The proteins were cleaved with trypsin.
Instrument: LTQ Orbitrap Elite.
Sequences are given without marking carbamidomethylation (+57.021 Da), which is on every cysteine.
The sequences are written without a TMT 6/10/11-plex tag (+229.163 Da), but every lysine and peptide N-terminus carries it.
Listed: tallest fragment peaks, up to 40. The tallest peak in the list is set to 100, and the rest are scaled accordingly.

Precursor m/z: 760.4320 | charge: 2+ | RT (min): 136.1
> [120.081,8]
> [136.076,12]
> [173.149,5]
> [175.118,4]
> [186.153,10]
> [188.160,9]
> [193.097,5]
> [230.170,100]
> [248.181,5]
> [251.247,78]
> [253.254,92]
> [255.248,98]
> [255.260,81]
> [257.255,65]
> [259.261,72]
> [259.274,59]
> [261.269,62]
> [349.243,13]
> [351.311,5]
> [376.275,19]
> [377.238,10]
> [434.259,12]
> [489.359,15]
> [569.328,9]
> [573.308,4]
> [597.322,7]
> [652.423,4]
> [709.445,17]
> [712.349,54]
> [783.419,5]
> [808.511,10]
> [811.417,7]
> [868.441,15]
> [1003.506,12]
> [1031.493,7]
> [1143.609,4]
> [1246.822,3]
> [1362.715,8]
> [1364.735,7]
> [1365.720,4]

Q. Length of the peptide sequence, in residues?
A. Number of residues: 9.

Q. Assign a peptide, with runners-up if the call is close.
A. FGYDVGYLK
Confidence in the match: secure, 99%
Next best: n/a

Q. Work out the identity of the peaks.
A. {"376.275": "y1 +K", "489.359": "y2 +L", "652.423": "y3 +Y", "709.445": "y4 +G", "808.511": "y5 +V", "377.238": "b1 +F", "434.259": "b2 +G", "597.322": "b3 +Y", "712.349": "b4 +D", "811.417": "b5 +V", "868.441": "b6 +G", "1031.493": "b7 +Y", "349.243": "a1", "569.328": "a3", "783.419": "a5", "1003.506": "a7", "120.081": "imm. F", "136.076": "imm. Y", "230.170": "tag ion"}

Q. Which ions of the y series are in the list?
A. y1, y2, y3, y4 and y5.

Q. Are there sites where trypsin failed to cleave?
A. No, none.

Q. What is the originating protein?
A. Uncharacterized protein (MGAL_10B022346, A0A8B6ETT5), residues 1229 to 1237.